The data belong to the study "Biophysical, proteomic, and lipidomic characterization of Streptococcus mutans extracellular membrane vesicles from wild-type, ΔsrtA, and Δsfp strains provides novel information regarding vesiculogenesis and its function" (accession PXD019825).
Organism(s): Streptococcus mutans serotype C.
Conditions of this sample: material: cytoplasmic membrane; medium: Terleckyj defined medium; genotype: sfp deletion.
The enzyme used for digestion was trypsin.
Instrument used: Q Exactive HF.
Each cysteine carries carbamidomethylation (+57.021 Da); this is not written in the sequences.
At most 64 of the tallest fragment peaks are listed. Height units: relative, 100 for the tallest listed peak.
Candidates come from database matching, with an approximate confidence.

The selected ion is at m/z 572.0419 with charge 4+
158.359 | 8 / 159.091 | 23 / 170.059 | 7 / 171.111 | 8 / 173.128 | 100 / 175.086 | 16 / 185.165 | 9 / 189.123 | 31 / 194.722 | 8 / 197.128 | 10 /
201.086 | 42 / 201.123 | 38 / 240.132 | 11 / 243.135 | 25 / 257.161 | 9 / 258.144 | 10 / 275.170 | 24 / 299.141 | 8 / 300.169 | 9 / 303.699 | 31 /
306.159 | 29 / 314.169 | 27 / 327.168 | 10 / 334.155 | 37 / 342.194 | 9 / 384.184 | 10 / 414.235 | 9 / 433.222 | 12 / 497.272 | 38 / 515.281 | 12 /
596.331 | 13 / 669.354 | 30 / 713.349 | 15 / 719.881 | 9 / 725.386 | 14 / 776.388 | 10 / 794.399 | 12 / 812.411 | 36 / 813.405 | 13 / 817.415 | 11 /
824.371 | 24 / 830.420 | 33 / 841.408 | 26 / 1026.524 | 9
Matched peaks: 275.170 [y2 +QK]; 776.388 [y6]; 1026.524 [y8 +HL]; 669.354 [y11(2+) +PTI]; 719.881 [y12(2+) +T]; 334.155 [b2 +FW]; 433.222 [b3 +V]; 257.161 [y2-H2O]; 258.144 [y2-NH3]; 306.159 [a2]; 159.091 [imm. W]
Top candidate: FWVLGDETPTIHLKEEDQK - probable, 90%
PTMs: none | Explained intensity: 23% | Bonds covered: 7 of 18 | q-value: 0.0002 | Species: Streptococcus mutans | Neutral mass: 2284.138 Da | Residues whose order the peaks leave open: F1-W2, L4-E7, P9-I11, H12-L13, K14-D17, Q18-K19